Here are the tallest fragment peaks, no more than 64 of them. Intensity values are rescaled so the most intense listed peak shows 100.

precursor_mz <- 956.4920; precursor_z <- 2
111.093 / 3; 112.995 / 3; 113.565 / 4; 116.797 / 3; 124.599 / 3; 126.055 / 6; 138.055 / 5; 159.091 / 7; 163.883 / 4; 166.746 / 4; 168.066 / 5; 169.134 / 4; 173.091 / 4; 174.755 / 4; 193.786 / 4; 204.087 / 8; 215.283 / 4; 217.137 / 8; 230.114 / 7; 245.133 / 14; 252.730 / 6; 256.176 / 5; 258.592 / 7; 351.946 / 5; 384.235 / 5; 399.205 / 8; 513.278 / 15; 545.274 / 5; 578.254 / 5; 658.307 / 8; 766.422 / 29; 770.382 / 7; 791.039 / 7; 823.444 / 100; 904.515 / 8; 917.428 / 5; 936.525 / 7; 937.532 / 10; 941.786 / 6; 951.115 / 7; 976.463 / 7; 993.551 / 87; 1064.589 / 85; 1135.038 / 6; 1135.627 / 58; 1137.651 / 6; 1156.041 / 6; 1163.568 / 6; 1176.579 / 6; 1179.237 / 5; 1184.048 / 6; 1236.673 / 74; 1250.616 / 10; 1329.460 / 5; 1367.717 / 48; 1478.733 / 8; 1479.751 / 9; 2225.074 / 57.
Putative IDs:
#1 LMATQMTAAGLGPGVEQTK[+8.0142] (very high)
Molecular formula: C74[13C]6H138N20[15N]2O27S2
Intensity explained: 69%
Backbone bonds with an ion: 12 of 18
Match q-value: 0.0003
From protein: Symplekin (SYMPK, Q92797)
Protein's organism: Homo sapiens
Measured neutral mass: 1910.969 Da
Residues the ladder does not order: L1-M2, A3-Q5, P13-V15, T18-K19
Labelled peaks: internal AT at 173.091, a_2 at 217.137, internal TQ at 230.114, b_2 at 245.133, y_2 at 256.176, y_3 at 384.235, b_4-H2O at 399.205, y_4 at 513.278, b_5 at 545.274, b_6-H2O at 658.307, y_7 at 766.422, y_8 at 823.444, y_9 at 936.525, b_10 at 976.463, y_10 at 993.551, y_11 at 1064.589, y_12 at 1135.627, y_13 at 1236.673, y_14 at 1367.717, y_15-NH3 at 1478.733

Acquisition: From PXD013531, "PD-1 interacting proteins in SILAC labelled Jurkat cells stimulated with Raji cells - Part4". Sample: Homo sapiens. The peptides result from digestion with trypsin. Mass spectrometer: Orbitrap Fusion Lumos. Charge deconvolution was applied to those fragments whose charge was readable.